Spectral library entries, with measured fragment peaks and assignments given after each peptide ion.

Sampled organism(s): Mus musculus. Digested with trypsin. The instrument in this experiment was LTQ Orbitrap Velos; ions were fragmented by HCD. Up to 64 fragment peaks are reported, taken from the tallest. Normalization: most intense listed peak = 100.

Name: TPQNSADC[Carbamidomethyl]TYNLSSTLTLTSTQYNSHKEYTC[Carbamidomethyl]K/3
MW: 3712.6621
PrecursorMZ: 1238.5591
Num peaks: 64
265.127 28
278.114 38 int. YN
298.177 33
307.143 70 y2
327.167 27 b3
340.163 50 int. PQN
379.159 28 int. TYN
395.191 24
408.194 66 y3
427.190 23 int. PQNS
441.210 30 b4
442.198 41
481.206 24
528.235 44 b5
571.255 63 y4
572.241 25
581.270 27 b6-H2O
613.257 42 int. PQNSAD
682.287 28 y5-H2O
683.293 68
683.787 68
700.301 66 y5
701.288 24
714.294 45 b7
727.299 26
731.330 24
828.384 81 y6
874.370 38
922.408 23
947.428 29 y7-H2O
957.381 30 b9-H2O
958.358 31 b9-NH3
965.462 67 y7
966.424 32
975.399 31 b9
976.373 28
1052.466 58 y8
1053.486 39
1120.440 27 b10-H2O
1121.406 34 b10-NH3
1138.419 24
1139.455 33
1152.450 28
1166.507 56 y9
1235.450 29 b11-NH3
1252.491 40 b11
1253.468 47
1329.572 60 y10
1440.626 27 y11-NH3
1441.574 41
1457.592 27
1558.668 49 y12
1628.671 26 y13-NH3
1645.677 64
1646.716 49
1647.671 32
1729.734 31 y14-NH3
1746.729 92
1747.753 100
1748.721 44
1859.824 46 y15
1960.828 45
1961.879 47
1962.932 28
Confidence: almost certain

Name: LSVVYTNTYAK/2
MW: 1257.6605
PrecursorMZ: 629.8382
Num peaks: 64
101.071 21
102.055 23
102.931 15
104.053 19
104.258 15
110.072 37
115.088 16
116.070 24
120.081 36
128.107 56
128.178 18
129.069 16
129.102 65 y1-H2O
130.086 22 y1-NH3
136.075 83 imm(Y)
145.095 19
147.113 53 y1
157.134 47
158.093 23
159.112 36
159.156 16
169.134 22
171.079 19
171.117 15
171.149 46
173.129 58 a2
175.118 85
183.113 40 b2-H2O
185.094 17
185.129 21
187.109 38
187.144 17
197.131 17
199.108 18
199.144 28
201.123 100 b2
209.129 33
210.028 22
213.088 17
215.140 33
216.097 21
218.151 30 y2
225.124 79
226.118 24
265.118 17
276.157 20
282.180 94 b3-H2O
300.192 21 b3
371.151 16
381.218 29 y3
456.254 15
460.214 20
462.201 27
478.749 16
480.205 23
482.262 30 y4
487.235 29
579.289 16 y5-NH3
596.294 25 y5
697.340 48 y6
860.397 62
919.408 57
935.419 22
959.475 27 y8
Confidence: almost certain